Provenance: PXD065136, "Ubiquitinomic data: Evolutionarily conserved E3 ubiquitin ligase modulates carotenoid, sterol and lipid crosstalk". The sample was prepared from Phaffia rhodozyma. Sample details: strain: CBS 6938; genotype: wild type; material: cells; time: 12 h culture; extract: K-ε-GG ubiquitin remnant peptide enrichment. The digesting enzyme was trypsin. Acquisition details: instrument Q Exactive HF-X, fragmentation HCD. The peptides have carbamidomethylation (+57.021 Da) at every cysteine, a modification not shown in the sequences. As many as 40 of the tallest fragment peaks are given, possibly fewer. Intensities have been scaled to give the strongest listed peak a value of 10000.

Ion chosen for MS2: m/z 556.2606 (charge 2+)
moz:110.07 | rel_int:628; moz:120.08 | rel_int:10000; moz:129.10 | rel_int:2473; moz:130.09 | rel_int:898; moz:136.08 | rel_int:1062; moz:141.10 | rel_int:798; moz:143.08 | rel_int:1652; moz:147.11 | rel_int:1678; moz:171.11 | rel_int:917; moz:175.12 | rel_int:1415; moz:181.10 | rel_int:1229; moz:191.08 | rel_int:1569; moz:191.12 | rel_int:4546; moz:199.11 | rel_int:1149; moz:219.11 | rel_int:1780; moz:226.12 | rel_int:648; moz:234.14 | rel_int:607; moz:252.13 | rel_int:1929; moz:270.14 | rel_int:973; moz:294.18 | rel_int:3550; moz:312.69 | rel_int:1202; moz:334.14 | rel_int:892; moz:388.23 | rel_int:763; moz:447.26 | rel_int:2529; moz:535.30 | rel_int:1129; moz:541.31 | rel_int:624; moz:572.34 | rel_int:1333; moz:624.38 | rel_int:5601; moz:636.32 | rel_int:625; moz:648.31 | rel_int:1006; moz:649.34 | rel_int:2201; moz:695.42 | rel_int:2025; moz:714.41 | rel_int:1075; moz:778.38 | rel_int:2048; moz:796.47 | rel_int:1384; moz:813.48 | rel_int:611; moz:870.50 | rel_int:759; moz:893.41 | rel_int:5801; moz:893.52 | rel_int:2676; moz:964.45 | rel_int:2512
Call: FADENFNVR
Match probability: 99%
Modified residues: none; Calculated mass: 1110.5094 Da; Error: -2.5 ppm; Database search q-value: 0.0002; Taxon: Phaffia rhodozyma; Precursor neutral mass: 1110.507 Da; Stretches of unproven order: N7-V8
Peak labels: imm. F (120.08), y7 (893.41), a2 (191.12), y8 (964.45), y5 (649.34), y6 (778.38), b2 (219.11), y1 (175.12), y4 (535.30), b3 (334.14), y3 (388.23)